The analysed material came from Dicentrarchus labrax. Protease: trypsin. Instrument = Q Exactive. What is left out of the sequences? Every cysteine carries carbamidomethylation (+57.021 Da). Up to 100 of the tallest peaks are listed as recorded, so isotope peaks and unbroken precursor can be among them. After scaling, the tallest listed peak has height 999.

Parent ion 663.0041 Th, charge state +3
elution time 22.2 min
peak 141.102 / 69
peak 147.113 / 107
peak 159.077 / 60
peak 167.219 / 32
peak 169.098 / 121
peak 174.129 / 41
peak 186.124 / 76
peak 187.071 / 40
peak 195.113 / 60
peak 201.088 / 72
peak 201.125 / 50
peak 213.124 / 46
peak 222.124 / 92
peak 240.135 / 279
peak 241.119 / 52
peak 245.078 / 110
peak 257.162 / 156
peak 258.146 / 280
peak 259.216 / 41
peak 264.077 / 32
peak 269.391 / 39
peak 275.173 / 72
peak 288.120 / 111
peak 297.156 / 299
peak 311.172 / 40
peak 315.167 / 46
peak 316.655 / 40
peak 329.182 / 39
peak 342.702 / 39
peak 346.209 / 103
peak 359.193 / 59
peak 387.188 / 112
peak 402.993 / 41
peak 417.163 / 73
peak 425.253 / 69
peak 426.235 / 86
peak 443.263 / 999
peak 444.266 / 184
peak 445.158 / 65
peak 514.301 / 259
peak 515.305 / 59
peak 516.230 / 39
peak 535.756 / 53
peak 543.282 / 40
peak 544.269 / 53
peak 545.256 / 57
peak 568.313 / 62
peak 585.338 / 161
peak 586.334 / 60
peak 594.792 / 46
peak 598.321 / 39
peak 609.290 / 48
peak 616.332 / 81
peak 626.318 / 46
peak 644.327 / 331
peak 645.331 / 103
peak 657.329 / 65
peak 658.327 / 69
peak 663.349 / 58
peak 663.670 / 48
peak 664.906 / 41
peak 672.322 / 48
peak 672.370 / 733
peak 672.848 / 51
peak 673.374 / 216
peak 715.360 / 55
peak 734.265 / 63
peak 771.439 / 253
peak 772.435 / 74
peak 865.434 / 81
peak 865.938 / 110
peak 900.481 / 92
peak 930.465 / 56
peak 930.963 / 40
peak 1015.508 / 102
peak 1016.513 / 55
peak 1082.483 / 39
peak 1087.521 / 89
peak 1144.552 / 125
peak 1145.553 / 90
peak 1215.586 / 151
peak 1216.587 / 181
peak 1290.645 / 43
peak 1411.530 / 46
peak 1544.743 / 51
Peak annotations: 147.113 y_1, 275.173 y_2, 346.209 y_3, 443.263 y_4, 514.301 y_5, 585.338 y_6, 672.370 y_7, 771.439 y_8, 900.481 y_9, 1015.508 y_10, 1144.552 y_11, 1215.586 y_12, 865.434 y_17^2, 258.146 b_2, 359.193 b_3, 545.256 b_5, 644.327 b_6, 1087.521 b_10, 544.269 b_10^2, 658.327 b_12^2, 1544.743 b_15, 257.162 y_2-18, 329.182 y_3-17, 425.253 y_4-18, 426.235 y_4-17, 568.313 y_6-17, 240.135 b_2-18, 241.119 b_2-17, 626.318 b_6-18, 535.756 b_10-17^2, 616.332 a_6, 657.329 parent-17^3, 141.102 int AP-28, 159.077 int TG, 169.098 int AP, 187.071 int GE, 201.088 int AE, 245.078 int ED, 288.120 int ETG, 297.156 int PAQ, 311.172 int AAPA, 387.188 int TGEV, 417.163 int ETGE, 445.158 int AEDE, 444.266 y_4 isotope, 515.305 y_5 isotope, 645.331 b_6 isotope, 673.374 y_7 isotope, 865.938 y_17^2 isotope, 1016.513 y_10 isotope, 1145.553 y_11 isotope, 1216.587 y_12 isotope
Candidate peptides:
  KETGEVKAEDEVSAAPAQK (prob. 99%)
Chemical formula: C83H139N23O33
Theoretical neutral mass: 1985.9906 Da
Bonds covered: 16 of 18
Protein's organism: Dicentrarchus labrax